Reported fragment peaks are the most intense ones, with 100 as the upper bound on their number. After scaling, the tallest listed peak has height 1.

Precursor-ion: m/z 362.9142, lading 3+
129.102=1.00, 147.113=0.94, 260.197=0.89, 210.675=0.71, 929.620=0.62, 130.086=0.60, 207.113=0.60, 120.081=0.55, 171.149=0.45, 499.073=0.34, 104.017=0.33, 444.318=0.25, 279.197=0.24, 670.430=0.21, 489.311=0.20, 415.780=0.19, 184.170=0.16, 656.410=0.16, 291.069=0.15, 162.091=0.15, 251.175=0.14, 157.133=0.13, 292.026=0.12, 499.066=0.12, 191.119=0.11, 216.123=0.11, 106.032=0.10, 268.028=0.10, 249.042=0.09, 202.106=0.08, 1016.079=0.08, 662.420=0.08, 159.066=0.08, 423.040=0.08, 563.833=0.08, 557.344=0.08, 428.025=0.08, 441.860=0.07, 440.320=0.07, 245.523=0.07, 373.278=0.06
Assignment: KKSTVVALLK
Chance of being right: 0.99
Mods: none
Precursor mass error: +3.3 ppm
Explained intensity: 35%
Bonds covered: 5 of 9
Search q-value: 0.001
Protein: Uncharacterized protein (HIR78_10815, A0A6M4JKY6)
Protein positions: 126-135
Observed mass: 1085.721 Da
Order not fixed by the main ion series: S3-V6
Peak annotations: b2++ (129.10), y1-NH3+ (130.09), y1+ (147.11), y2+ (260.20), y3+ (373.28), y4+ (444.32)

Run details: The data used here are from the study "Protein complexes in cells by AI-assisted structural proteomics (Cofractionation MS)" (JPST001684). Biological source: Bacillus subtilis subsp. subtilis str. 168. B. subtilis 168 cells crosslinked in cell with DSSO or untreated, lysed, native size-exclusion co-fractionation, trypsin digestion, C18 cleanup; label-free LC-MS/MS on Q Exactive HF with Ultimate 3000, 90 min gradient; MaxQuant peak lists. Sample conditions: strain: 168. Cleavage enzyme: trypsin.